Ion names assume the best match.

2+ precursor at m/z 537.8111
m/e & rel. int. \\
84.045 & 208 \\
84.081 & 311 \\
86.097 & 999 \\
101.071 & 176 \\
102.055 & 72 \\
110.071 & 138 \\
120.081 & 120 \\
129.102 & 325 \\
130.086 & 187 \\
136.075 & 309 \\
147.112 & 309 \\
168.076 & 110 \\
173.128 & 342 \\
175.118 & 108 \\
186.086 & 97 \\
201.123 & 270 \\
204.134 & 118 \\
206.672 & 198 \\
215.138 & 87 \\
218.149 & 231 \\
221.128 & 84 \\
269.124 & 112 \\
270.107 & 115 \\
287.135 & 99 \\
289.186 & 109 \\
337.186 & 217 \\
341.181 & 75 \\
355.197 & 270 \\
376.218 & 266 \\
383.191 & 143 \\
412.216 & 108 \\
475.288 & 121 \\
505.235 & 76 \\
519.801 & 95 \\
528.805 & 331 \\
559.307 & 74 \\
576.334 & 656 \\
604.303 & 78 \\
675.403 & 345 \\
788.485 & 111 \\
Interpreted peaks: y1 147.112 | y2 218.149 | y3 289.186 | y4 376.218 | y5 475.288 | y6 576.334 | y7 675.403 | y8 788.485 | b2 186.086 | b3 287.135 | y1-H2O 129.102 | y1-NH3 130.086 | y2-NH3 201.123 | y6-NH3 559.307 | b2-H2O 168.076 | b3-H2O 269.124 | b3-NH3 270.107 | b4-NH3 383.191 | a1 101.071 | prec-H2O(2+) 528.805 | int TL 215.138 | immonium Q-NH3 84.045 | immonium K-NH3 84.081 | immonium L/I 86.097
Interpretation: QGTLVTVSAAK 99%
Mods: none
Molecular formula: C46H83N13O16
Calculated mass: 1073.6081 Da
Precursor error: -0.4 ppm
Bond coverage: 9 of 10
Precursor neutral mass: 1073.608 Da
Cleavage: one end was not made by the enzyme
Residues the ladder does not order: Q1-G2

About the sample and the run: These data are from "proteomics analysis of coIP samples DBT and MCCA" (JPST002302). The sample comes from Mus musculus. Experimental condition: genotype: wild type; treatment: IgG control pull-down. The protease used was trypsin. Spectra were recorded on Q Exactive using HCD fragmentation.